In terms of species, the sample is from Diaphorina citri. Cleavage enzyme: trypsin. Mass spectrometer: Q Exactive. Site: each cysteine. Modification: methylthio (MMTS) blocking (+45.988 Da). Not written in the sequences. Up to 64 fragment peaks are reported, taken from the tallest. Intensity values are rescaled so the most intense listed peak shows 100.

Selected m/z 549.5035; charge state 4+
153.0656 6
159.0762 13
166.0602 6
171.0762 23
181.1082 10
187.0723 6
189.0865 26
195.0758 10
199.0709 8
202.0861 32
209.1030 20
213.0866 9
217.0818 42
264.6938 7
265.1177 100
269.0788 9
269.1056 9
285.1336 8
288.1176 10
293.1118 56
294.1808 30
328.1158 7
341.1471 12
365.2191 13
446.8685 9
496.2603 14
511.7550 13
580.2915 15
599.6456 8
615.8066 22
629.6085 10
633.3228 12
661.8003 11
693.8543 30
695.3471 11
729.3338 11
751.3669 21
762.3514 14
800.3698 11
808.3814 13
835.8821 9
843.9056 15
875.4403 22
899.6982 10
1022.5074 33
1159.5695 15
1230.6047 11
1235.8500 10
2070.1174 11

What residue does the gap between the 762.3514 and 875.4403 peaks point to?
Gap of 113.0889 observed, consistent with residue mass 113.0841 for leucine or isoleucine (L/I).

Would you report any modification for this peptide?
Affirmative: deamidation on N7.

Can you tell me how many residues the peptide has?
Number of residues: 19.

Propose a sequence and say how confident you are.
YETDANN[Deamidated]GVAHFLEHMAFK
Confidence: firm
Other possibilities: none

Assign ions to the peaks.
294.1808 y_2 +FK | 365.2191 y_3 +A | 496.2603 y_4 +M | 633.3228 y_5 +H | 762.3514 y_6 +E | 875.4403 y_7 +L | 1022.5074 y_8 +F | 511.7550 y_8^2 | 1159.5695 y_9 +H | 580.2915 y_9^2 | 1230.6047 y_10 +A | 615.8066 y_10^2 | 693.8543 y_12^2 +GV | 751.3669 y_13^2 +N[Deamidated] | 808.3814 y_14^2 +N | 843.9056 y_15^2 +A | 293.1118 b_2 +YE | 265.1177 a_2 | 159.0762 internal DA-28 | 181.1082 internal AH-28 | 187.0723 internal DA | 189.0865 internal TD-28 | 199.0709 internal TD-18 | 209.1030 internal AH | 217.0818 internal TD | 269.1056 internal HM | 285.1336 internal HF | 288.1176 internal TDA